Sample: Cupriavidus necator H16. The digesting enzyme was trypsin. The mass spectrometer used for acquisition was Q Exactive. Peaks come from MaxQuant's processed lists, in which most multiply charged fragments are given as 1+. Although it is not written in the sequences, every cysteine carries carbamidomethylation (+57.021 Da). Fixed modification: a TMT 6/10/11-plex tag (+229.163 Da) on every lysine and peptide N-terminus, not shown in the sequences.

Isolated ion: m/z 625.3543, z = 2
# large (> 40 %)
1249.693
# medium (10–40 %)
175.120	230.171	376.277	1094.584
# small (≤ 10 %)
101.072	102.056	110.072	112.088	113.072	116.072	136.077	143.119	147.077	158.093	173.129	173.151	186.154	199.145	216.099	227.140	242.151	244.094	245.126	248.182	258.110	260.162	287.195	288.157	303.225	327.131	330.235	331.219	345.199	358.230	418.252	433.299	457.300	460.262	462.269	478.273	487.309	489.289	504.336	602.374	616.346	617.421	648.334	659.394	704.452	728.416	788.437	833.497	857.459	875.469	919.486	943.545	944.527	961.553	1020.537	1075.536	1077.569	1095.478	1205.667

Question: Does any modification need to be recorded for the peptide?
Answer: None.

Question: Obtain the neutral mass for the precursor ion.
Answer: 1248.694 Da. Working: subtract the proton mass 1.00728 from the m/z, then multiply by 2.

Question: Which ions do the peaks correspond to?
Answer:
175.120,y1
462.269,y4
648.334,y6
919.486,y9
331.219,b1
418.252,b2
489.289,b3
602.374,b4
659.394,b5
788.437,b6
875.469,b7
158.093,y1-NH3
245.126,y2-NH3
857.459,b7-H2O
303.225,a1
616.346,precursor-H2O++
1249.693,precursor
242.151,AIG internal
288.157,SIS internal
102.056,imm. E
112.088,imm. R-NH3
230.171,cleaved tag

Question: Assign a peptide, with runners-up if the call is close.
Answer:
- TSAIGESISR: very likely